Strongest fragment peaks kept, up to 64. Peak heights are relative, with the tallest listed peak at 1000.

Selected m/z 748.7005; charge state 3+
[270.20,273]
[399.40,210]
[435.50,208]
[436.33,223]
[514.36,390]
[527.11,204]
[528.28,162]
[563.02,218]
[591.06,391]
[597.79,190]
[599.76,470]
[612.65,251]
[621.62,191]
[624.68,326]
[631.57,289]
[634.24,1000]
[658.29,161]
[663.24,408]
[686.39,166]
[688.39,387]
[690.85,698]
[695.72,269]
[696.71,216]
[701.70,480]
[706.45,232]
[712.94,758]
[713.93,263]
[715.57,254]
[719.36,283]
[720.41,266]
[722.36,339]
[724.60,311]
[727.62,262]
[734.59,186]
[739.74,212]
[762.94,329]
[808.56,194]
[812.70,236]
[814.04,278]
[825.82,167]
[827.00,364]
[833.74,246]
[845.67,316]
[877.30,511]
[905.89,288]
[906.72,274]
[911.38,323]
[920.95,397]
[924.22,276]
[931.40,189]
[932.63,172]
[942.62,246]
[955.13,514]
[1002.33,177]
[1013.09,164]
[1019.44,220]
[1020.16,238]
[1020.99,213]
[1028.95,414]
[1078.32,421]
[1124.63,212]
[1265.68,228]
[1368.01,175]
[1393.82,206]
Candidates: {"TGPAATTLPDGAAAESLVESSEVA": "90%"}
Modifications: none
Theoretical neutral mass: 2243.0805 Da
Error: -0.4 ppm
Explained intensity: 24%
Bond coverage: 10 of 23
From protein: Protein disulfide-isomerase (P4HB, P07237)
Location: 133-156
Measured neutral mass: 2243.080 Da
Cleavage: one end was not made by the enzyme
Residues whose order the peaks leave open: T1-A12, A14-E15, S21-E22
Interpreted peaks:
527.11 b12++
563.02 b13++
663.24 b15++
706.45 b16++
762.94 b17++
812.70 b18++
877.30 b19++
911.38 b20-H2O++
920.95 b20++
955.13 b21-H2O++
1019.44 b22-H2O++
1028.95 b22++
1078.32 b23++
1124.63 b13

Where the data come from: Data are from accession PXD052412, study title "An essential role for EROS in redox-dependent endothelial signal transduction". Taxonomy: Homo sapiens. Conditions of this sample: strain: HUVEC; material: cells. Digested with trypsin. Setup: LTQ Orbitrap Elite, CID. Expect fragment mass errors of up to 0.5 m/z.